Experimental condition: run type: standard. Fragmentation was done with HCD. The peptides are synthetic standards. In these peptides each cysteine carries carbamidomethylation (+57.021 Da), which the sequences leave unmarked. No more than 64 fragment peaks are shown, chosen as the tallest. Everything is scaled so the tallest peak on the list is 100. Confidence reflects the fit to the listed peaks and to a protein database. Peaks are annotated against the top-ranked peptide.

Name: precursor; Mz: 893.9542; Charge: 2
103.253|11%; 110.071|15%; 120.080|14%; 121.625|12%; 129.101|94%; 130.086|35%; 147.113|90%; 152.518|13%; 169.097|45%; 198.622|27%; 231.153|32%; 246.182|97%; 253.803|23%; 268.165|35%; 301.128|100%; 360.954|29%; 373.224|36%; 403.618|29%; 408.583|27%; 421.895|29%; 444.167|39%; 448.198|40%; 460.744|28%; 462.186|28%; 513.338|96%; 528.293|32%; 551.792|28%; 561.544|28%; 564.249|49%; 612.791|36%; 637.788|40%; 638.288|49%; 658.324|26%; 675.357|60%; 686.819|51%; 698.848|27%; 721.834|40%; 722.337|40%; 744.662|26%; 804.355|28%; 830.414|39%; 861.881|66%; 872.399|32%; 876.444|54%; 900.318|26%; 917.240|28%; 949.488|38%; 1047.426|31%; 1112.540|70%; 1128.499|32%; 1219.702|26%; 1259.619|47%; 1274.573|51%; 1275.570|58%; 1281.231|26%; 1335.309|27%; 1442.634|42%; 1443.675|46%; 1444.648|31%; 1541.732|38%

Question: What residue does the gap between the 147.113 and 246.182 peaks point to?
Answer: The step is 99.069; valine (V) has residue mass 99.068 and matches it.

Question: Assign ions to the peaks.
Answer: 110.071 is H immonium; 120.080 is F immonium; 129.101 is y(1)-18; 130.086 is y(1)-17; 147.113 is y(1); 246.182 is y(2); 268.165 is internal-PAV; 373.224 is b(3)-18; 448.198 is internal-YHF; 513.338 is y(5); 528.293 is b(4); 564.249 is b(8)(2+); 637.788 is b(9)(2+); 638.288 is b(9)(2+) iso1; 658.324 is b(5)-17; 675.357 is b(5); 698.848 is y(11)(2+); 721.834 is b(11)(2+); 722.337 is b(11)(2+) iso1; 949.488 is y(8); 1112.540 is y(9); 1259.619 is y(10); 1274.573 is b(9); 1275.570 is b(9) iso1; 1442.634 is b(11); 1541.732 is b(12)

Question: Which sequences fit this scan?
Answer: KVYHFYCEFPAVVK
P(correct): 99%